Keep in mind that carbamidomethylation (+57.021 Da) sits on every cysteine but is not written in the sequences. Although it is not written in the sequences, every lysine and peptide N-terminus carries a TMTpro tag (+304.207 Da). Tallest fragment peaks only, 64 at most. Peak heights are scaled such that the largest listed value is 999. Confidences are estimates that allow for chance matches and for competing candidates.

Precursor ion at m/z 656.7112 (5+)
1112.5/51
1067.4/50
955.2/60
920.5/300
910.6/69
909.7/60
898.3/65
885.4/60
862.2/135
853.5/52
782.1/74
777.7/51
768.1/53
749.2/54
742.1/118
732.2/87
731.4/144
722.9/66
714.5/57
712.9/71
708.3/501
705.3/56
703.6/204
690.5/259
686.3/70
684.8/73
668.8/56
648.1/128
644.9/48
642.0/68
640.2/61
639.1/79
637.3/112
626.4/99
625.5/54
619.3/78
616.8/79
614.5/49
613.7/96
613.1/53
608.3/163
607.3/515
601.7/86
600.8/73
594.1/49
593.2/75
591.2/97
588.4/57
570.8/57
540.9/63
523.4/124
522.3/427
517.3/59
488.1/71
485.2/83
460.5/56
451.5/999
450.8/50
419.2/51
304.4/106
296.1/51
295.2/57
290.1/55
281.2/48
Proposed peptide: NSTPSEPDSGQGPPAEEEEGEEEAAK, highly likely, 90%
Modified residues: only the fixed ones
Formula: C123[13C]14H213N31[15N]4O57
Theoretical neutral mass: 3278.5196 Da
Mass error: +0.0 ppm
Bonds covered: 7 of 25
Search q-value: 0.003
Species: Mus musculus
Ion assignments: y1 (451.5); y2 (522.3); y3 (593.2); b1 (419.2); b3 (607.3); b3 2+ (304.4); b6 (920.5); b12 2+ (731.4); y2 iso1 (523.4); b3 iso1 (608.3)

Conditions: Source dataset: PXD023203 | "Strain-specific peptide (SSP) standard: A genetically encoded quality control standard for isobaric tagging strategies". The sample material stems from Mus musculus. Sample details: material: liver; mixed channels: liver from 8 mouse strains (129S1/SvImJ, A/J, C57BL/6J, CAST/EiJ, NOD/ShiLtJ, NZO/HlLtJ, PWK/PhJ, WSB/EiJ). Proteins were proteolysed with trypsin. Precursors were fragmented using CID; instrument: Orbitrap Eclipse. The fragment scans are low resolution (about ±0.5 m/z).